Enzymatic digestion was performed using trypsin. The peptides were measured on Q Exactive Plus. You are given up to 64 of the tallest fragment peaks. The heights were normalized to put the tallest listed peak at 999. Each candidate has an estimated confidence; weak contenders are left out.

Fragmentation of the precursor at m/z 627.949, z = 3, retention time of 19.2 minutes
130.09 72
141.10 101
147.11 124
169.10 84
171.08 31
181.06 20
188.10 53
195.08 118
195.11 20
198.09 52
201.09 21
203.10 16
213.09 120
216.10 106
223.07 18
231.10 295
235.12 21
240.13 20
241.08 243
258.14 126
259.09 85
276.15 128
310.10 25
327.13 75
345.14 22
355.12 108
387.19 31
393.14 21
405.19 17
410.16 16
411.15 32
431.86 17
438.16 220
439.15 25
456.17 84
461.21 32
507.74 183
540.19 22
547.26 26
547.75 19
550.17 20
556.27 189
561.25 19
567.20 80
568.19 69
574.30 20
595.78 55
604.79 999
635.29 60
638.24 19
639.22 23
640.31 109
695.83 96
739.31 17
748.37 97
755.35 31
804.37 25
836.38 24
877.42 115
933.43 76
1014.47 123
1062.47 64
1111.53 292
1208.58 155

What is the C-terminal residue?
Lysine, written K.

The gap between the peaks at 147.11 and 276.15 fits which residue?
The gap is 129.04, which matches glutamate (E), residue mass 129.04.

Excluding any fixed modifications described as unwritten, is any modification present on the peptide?
No.

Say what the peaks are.
147.11 [y1], 276.15 [y2], 405.19 [y3], 203.10 [y3++], 635.29 [y5], 748.37 [y6], 877.42 [y7], 1014.47 [y8], 507.74 [y8++], 1111.53 [y9], 556.27 [y9++], 1208.58 [y10], 604.79 [y10++], 640.31 [y11++], 755.35 [y13++], 259.09 [b2], 130.09 [y1-NH3], 258.14 [y2-H2O], 387.19 [y3-H2O], 547.26 [y9-H2O++], 547.75 [y9-NH3++], 595.78 [y10-H2O++], 695.83 [y12-H2O++], 241.08 [b2-H2O], 355.12 [b3-H2O], 456.17 [b4-H2O], 231.10 [a2], 345.14 [a3], 141.10 [int(AP-CO)], 169.10 [int(AP)], 188.10 [int(NT-CO)], 195.11 [int(PP)], 198.09 [int(NT-H2O)], 201.09 [int(EA)], 216.10 [int(NT)], 235.12 [int(PH)], 461.21 [int(PPHE)], 574.30 [int(PPHEL)]

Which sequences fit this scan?
EENTEAPPHELTEEEK [99%]

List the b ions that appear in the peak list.
b2.